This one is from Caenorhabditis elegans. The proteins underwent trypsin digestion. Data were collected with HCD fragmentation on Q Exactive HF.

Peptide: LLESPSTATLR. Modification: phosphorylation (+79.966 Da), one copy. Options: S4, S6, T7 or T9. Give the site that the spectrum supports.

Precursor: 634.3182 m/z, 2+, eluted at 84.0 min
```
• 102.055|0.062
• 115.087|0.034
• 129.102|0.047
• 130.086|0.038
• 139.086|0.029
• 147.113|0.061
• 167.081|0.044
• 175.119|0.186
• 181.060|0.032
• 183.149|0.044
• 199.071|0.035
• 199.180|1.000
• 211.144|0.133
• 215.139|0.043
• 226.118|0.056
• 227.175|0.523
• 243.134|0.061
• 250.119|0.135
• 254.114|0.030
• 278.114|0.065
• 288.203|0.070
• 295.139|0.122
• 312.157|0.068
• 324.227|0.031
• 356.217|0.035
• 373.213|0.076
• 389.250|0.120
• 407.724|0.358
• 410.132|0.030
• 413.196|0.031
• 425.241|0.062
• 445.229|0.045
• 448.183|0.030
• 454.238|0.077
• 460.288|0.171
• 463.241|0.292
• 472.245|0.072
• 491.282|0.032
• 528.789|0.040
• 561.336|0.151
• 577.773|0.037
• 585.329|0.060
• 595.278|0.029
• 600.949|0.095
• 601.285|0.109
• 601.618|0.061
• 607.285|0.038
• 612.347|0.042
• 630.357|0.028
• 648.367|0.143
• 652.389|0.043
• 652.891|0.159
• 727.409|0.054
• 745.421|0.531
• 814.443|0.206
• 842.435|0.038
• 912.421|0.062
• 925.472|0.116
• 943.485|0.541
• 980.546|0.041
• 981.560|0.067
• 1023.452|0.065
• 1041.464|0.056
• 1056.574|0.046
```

site: S4 | peptide: LLES(+79.97)PSTATLR. S4 fits y7^2 at 373.213, y6 at 648.367 and y7 at 745.421; the alternative, S6, fails to. A fit to y5 at 561.336, y6 at 648.367 and y7 at 745.421 is obtained with S4 and not with T7. Checked against y4 at 460.288, y5 at 561.336 and y7 at 745.421: S4 fits, no fit for T9.

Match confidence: very high
Assigned peaks:
  199.180 a2
  943.485 y9-H3PO4
  745.421 y7
  227.175 b2
  407.724 y8-H3PO4^2
  814.443 y8-H3PO4
  175.119 y1
  460.288 y4
  561.336 y5
  648.367 y6
  389.250 y3
  373.213 y7^2
  472.245 y9-H3PO4^2
  288.203 y2
  1023.452 y9-H2O
  102.055 imm E
  425.241 b4-H3PO4
  912.421 y8
  243.134 int. LE
  585.329 precursor-H3PO4^2
  1041.464 y9
  727.409 y7-H2O
  1056.574 y10-H3PO4
  215.139 int. TL
  528.789 y10-H3PO4^2
  577.773 y10^2
  356.217 b3
  410.132 int. LES(+79.97)
  630.357 y6-H2O